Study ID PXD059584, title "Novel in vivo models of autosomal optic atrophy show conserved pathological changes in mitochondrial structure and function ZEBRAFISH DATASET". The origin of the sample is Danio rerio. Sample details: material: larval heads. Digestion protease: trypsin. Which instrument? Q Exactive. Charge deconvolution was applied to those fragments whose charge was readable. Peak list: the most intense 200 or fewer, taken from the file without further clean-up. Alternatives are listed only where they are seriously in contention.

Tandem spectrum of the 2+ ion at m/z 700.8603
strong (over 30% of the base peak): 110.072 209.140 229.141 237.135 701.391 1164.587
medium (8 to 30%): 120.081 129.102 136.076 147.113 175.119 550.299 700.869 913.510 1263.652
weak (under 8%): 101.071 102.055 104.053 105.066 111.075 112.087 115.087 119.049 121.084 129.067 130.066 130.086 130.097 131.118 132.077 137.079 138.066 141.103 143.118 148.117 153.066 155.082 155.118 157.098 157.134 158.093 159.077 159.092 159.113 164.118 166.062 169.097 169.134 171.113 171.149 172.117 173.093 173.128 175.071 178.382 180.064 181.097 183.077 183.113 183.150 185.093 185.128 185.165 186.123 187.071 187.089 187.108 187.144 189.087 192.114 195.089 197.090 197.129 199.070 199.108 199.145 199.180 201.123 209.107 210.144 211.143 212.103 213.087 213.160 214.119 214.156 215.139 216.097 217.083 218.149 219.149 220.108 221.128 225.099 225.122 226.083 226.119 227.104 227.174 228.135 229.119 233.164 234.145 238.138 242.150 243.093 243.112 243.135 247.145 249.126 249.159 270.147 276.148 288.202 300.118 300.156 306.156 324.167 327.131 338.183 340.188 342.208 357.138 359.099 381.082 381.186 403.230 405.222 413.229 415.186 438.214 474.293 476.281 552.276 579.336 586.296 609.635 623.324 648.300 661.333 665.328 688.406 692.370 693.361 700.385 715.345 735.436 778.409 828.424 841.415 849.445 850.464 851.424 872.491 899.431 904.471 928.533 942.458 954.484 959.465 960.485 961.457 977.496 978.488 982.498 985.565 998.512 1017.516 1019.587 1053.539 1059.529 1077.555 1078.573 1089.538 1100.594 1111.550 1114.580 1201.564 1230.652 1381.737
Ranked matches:
  HVSVEALDFIDR: 99%
Chemical formula: C62H97N17O20 | Theoretical neutral mass: 1399.7096 Da | Mass error: -2.5 ppm | Bonds covered: 10 of 11 | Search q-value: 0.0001 | Observed mass: 1399.706 Da
Peak assignments:
y10	1164.587
a2	209.140
Imm-H	110.072
b2	237.135
y1	175.119
Imm-F	120.081
y4	550.299
y11	1263.652
y8	978.488
int VE-CO	201.123
y7	849.445
y5	665.328
int VE	229.119
Imm-E	102.055
y9	1077.555
b2 isotope	238.138
b3	324.167
y1-NH3	158.093
int VEA	300.156
int VS-CO	159.113
int VS	187.108
int AL-CO	157.134
b3-H2O	306.156
y6	778.409
y8-H2O	960.485
int VS-H2O	169.097
a2 isotope	210.144
b5	552.276
b4-H2O	405.222
Imm-R-NH3	112.087
b8	851.424
int AL	185.128
y8-NH3	961.457
y3	403.230
Imm-F isotope	121.084
y5-NH3	648.300
Imm-H isotope	111.075